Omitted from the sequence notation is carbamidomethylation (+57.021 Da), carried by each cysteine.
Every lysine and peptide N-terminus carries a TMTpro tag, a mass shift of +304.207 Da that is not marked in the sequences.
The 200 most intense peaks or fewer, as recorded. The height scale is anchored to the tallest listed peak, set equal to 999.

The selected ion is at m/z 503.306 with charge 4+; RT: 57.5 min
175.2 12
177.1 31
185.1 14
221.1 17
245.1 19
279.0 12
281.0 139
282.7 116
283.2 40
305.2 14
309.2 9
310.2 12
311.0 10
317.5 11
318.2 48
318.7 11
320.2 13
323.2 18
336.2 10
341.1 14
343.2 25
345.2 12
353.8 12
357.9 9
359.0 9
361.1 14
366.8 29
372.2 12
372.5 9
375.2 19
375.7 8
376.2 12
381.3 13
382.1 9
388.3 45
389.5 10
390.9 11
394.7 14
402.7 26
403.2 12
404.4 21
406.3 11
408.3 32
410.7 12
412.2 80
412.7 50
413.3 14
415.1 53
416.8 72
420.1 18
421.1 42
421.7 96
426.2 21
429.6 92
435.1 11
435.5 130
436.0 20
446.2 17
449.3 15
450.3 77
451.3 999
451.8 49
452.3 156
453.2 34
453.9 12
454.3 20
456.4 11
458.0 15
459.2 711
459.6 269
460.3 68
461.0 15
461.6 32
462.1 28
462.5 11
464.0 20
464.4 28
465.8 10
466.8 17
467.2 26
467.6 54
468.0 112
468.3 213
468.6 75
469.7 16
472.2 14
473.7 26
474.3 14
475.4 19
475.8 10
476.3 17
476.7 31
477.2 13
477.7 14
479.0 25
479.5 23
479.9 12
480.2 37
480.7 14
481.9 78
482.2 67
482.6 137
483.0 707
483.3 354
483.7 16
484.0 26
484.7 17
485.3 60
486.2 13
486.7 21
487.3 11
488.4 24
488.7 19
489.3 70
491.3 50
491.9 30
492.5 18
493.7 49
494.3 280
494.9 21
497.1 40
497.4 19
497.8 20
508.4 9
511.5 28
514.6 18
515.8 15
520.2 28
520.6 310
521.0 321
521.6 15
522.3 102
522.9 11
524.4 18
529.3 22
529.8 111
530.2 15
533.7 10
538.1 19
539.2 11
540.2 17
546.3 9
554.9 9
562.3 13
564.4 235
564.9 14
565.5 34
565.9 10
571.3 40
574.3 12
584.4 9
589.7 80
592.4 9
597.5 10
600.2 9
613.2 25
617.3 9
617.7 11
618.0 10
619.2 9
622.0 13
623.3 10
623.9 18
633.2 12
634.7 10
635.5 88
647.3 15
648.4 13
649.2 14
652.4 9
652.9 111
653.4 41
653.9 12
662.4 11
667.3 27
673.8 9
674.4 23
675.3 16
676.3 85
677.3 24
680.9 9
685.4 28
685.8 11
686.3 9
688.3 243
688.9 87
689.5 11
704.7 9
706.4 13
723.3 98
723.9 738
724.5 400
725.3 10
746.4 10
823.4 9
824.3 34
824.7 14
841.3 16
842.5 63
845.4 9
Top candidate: SKTDTYAAIK
Match confidence: 98%
Modifications: only the fixed ones
Theoretical neutral mass: 2009.1979 Da
Share of listed intensity explained: 27%
From protein: Glucose-6-phosphate 1-dehydrogenase (zwf, A0A291Q587)
Taxon: Streptomyces formicae
Observed mass: 2009.195 Da
Residues whose order the peaks leave open: S1-D4
Peak labels: [(451.3, "y1"), (564.4, "y2"), (282.7, "y2^2+"), (635.5, "y3"), (435.5, "y5^2+"), (521.0, "b4^2+"), (652.9, "b6^2+"), (688.3, "b7^2+"), (723.9, "b8^2+")]

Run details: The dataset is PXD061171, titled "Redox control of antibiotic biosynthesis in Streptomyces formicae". Sampled organism(s): Streptomyces formicae. Experimental condition: material: whole-cell biomass; medium: SFM agar; time: 5 days growth. Digestion: trypsin. Instrument: Orbitrap Eclipse, CID. MS2 resolution: low (0.5 m/z tolerance).